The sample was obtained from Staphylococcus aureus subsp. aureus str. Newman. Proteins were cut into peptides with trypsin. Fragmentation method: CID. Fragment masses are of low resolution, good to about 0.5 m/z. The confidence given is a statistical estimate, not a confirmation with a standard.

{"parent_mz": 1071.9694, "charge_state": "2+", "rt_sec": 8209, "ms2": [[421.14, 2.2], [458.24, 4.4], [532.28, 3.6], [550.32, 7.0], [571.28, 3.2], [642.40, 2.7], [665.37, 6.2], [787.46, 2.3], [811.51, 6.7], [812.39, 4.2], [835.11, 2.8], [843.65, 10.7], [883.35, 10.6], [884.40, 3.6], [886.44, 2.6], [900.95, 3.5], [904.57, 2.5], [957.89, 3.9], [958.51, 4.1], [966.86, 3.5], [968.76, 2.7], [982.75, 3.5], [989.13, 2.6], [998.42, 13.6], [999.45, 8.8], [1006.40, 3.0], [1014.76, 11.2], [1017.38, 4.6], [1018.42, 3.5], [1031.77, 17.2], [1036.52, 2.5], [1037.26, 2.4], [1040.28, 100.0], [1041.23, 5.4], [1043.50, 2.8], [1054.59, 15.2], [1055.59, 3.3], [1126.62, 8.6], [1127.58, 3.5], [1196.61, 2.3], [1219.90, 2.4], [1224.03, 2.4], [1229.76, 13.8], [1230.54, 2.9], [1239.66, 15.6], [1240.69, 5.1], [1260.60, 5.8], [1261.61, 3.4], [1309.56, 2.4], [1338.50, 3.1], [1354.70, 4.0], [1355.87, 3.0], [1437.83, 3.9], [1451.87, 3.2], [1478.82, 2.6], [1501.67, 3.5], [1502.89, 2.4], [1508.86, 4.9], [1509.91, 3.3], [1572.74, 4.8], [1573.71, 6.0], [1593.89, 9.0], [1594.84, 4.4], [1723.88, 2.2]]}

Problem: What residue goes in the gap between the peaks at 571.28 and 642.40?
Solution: With a residue mass of 71.04, alanine (A) matches the gap of 71.12.

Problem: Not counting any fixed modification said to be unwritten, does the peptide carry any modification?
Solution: Yes. The peptide carries the following: oxidation on M7 and carbamidomethylation on C17.

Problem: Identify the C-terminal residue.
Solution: It is lysine (K).

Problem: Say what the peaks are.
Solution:
421.14,y3
458.24,b4
532.28,y4-H2O
550.32,y4
571.28,b5
642.40,b6
665.37,y5
812.39,y6
843.65,y14²⁺
883.35,y7
884.40,y7 iso1
886.44,b8-H2O
900.95,y15²⁺
904.57,b8
998.42,y8
999.45,y8 iso1
1014.76,y17²⁺
1017.38,b9
1018.42,b9 iso1
1126.62,y9
1239.66,y10
1240.69,y10 iso1
1260.60,b11
1261.61,b11 iso1
1354.70,y11
1355.87,y11 iso1
1478.82,b13
1501.67,y12
1572.74,y13
1593.89,b14
1594.84,b14 iso1

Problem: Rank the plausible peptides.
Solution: DINDIAM[Oxidation]DLKDAFDENC[Carbamidomethyl]K [firm]